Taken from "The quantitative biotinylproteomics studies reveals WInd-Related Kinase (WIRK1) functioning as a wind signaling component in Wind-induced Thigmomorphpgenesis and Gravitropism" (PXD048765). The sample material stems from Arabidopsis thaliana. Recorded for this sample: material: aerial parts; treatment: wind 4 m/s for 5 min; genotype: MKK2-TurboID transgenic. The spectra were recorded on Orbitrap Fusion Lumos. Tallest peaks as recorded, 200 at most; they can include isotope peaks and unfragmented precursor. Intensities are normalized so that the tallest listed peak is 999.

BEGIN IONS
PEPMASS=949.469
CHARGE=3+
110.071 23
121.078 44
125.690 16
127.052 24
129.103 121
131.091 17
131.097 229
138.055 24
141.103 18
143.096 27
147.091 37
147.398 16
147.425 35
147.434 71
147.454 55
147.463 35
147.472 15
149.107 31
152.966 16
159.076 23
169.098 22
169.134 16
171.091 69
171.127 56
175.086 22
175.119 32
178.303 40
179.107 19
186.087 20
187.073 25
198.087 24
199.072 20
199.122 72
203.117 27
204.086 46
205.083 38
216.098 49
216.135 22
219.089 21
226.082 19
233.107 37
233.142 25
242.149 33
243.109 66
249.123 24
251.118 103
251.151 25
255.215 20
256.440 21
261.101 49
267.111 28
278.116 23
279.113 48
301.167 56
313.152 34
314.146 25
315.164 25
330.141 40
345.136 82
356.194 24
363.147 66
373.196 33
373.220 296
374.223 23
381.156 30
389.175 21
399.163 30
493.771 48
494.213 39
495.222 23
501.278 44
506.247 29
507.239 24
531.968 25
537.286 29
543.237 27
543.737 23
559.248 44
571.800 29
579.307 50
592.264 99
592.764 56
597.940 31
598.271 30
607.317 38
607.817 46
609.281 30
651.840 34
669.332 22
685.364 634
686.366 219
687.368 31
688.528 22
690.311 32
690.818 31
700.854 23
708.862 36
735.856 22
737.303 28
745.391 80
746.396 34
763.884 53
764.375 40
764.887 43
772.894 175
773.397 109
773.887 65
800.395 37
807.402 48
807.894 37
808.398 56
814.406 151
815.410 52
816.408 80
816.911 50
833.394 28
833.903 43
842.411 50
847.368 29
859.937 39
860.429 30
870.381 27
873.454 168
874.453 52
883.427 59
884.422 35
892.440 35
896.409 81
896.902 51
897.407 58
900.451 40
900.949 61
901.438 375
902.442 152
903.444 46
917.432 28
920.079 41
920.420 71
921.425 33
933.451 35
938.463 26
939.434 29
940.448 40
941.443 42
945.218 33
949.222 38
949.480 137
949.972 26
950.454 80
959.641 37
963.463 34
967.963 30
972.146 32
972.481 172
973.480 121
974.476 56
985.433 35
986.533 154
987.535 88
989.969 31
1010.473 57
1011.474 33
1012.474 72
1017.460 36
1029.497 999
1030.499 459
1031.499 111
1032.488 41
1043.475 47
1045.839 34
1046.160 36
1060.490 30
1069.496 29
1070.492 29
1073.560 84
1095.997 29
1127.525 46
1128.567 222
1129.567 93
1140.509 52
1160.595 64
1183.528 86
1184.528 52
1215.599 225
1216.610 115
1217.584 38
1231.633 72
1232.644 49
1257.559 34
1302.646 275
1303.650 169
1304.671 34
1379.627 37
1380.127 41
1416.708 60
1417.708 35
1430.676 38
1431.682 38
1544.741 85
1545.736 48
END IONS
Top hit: KIDM[+15.9949]QLQLSSAANQSSVGASEPSQPTR - very high
Theoretical neutral mass: 2845.3876 Da | Bonds covered: 20 of 26 | Source protein: Polyadenylation and cleavage factor homolog 4 (PCFS4, Q0WPF2) | Residues: 180-206 | Residues whose order the peaks leave open: K1-D3, M4-L6, P22-S23, P25-T26
Fragment ions:
159.076: int SA
175.119: y1
179.107: b3^2
186.087: int AN
198.087: int QS-H2O
216.098: int QS
242.149: int QL
243.109: int NQ
313.152: int PSQ
314.146: int ANQ
315.164: int SVGA
330.141: int NQS
345.136: int GASE
356.194: y3-NH3
373.196: b6^2
373.220: y3
374.223: y3 M+1
493.771: b8^2
501.278: y4
506.247: y10-H2O^2
537.286: b9^2
571.800: b10-H2O^2
607.317: b11-H2O^2
607.817: b11-H2O^2 M+1
651.840: b12^2
685.364: y6
686.366: y6 M+1
687.368: y6 M+2
708.862: b13^2
745.391: b6
746.396: b6 M+1
763.884: b14-H2O^2
764.375: b14-NH3^2
764.887: b14-NH3^2 M+1
772.894: b14^2
773.397: b14^2 M+1
773.887: b14^2 M+2
807.402: b15-H2O^2
807.894: b15-NH3^2
808.398: b15-NH3^2 M+1
814.406: y7
815.410: y7 M+1
816.408: b15^2
816.911: b15^2 M+1
873.454: b7
874.453: b7 M+1
883.427: y8-H2O
884.422: y8-H2O M+1
900.451: b17-H2O^2
900.949: b17-NH3^2
901.438: y8
902.442: y8 M+1
903.444: y8 M+2
949.480: precursor^3
972.481: y9
973.480: y9 M+1
974.476: y9 M+2
986.533: b8
987.535: b8 M+1
1012.474: y10-NH3
1029.497: y10
1030.499: y10 M+1
1031.499: y10 M+2
1032.488: y10 M+3
1073.560: b9
1128.567: y11
1129.567: y11 M+1
1160.595: b10
1215.599: y12
1216.610: y12 M+1
1231.633: b11
1232.644: b11 M+1
1416.708: b13
1417.708: b13 M+1
1430.676: y14
1431.682: y14 M+1